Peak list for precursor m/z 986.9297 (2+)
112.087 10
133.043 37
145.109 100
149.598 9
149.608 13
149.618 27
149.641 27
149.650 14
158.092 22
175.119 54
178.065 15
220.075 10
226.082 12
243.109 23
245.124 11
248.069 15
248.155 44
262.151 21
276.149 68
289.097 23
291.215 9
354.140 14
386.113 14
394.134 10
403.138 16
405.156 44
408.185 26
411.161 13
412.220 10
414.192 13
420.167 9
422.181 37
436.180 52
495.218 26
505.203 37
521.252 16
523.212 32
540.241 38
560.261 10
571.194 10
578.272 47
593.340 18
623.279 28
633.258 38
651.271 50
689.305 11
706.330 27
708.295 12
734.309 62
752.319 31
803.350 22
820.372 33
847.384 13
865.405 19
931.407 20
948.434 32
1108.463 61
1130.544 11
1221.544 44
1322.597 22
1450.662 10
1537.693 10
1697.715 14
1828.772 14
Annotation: 175.12 (y1) | 262.15 (y2) | 422.18 (y3) | 521.25 (y4) | 578.27 (y5) | 706.33 (y6) | 820.37 (y7) | 948.43 (y8) | 1108.46 (y9) | 1221.54 (y10) | 1322.60 (y11) | 1450.66 (y12) | 1537.69 (y13) | 1697.72 (y14) | 276.15 (b1) | 436.18 (b2) | 523.21 (b3) | 651.27 (b4) | 752.32 (b5) | 865.41 (b6) | 158.09 (y1-NH3) | 245.12 (y2-NH3) | 405.16 (y3-NH3) | 560.26 (y5-H2O) | 689.31 (y6-NH3) | 803.35 (y7-NH3) | 931.41 (y8-NH3) | 505.20 (b3-H2O) | 633.26 (b4-H2O) | 734.31 (b5-H2O) | 248.16 (a1) | 408.19 (a2) | 495.22 (a3) | 623.28 (a4) | 220.08 (internal C[Carbamidomethyl]S-CO) | 243.11 (internal QN) | 248.07 (internal C[Carbamidomethyl]S) | 289.10 (internal C[Carbamidomethyl]Q) | 403.14 (internal C[Carbamidomethyl]QN) | 112.09 (imm R-NH3) | 133.04 (imm C(cam)) | 145.11 (cleaved tag)
Best candidate: [iTRAQ4plex]-MC[Carbamidomethyl]SQTLC[Carbamidomethyl]QNQGVC[Carbamidomethyl]SR [high, 99%]
Monoisotopic mass: 1971.8505 Da
Mass error: -2.9 ppm
Protein: Hyaluronidase-5 (Hyal5, Q812F3)
Location: 375-389
Species: Mus musculus
Precursor neutral mass: 1971.845 Da

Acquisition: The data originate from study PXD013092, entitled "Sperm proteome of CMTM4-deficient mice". The biological source of the sample is Mus musculus. Sample conditions: material: sperm; itraq mix: Cmtm4 knockout and wild type. Enzyme used for proteolysis: trypsin. Recorded on Q Exactive.